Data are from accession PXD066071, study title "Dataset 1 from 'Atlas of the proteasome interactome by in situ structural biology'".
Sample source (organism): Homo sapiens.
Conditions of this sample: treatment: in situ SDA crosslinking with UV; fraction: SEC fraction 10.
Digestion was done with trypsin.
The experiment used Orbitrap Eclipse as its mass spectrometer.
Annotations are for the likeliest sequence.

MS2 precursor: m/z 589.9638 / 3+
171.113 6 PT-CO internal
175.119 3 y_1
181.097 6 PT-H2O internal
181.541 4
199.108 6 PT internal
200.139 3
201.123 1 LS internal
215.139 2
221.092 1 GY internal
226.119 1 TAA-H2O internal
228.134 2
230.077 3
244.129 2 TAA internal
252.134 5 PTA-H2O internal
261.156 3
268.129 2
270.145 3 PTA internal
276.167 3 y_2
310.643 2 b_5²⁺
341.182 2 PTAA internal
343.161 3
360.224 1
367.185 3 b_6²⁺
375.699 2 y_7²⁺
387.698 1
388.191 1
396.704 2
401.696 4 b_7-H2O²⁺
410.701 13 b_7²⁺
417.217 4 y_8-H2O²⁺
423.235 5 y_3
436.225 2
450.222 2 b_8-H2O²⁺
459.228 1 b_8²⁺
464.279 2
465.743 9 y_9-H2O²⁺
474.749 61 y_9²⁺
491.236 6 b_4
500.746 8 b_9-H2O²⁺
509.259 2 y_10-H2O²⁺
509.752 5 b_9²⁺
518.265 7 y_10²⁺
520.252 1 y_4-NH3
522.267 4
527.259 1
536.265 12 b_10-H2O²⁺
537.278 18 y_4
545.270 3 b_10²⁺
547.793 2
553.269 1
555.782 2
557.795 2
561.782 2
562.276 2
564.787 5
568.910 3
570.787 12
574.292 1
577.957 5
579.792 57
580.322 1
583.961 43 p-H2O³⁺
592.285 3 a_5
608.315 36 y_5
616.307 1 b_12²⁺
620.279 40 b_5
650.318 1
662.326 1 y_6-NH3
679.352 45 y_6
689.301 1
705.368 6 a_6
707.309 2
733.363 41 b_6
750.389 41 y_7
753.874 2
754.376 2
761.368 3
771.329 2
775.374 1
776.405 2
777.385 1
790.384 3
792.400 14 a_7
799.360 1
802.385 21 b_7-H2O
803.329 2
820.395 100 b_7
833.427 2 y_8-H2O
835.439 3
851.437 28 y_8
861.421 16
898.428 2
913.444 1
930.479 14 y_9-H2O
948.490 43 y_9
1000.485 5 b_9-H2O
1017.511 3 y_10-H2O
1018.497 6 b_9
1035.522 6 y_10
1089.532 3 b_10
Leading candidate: RNGYELSPTAAANFTR [almost certain, 99%]
PTMs: none | Chemical formula: C76H118N24O25 | Monoisotopic mass: 1766.8700 Da | Mass error: -0.2 ppm | Matched intensity: 80% | Backbone bonds with an ion: 12 of 15 | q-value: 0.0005 | From protein: Proteasome subunit beta type-2 (PSMB2, P49721) | Species: Homo sapiens | Precursor neutral mass: 1766.870 Da | Peptide ends: one end was not made by the enzyme | Order not fixed by the main ion series: R1-Y4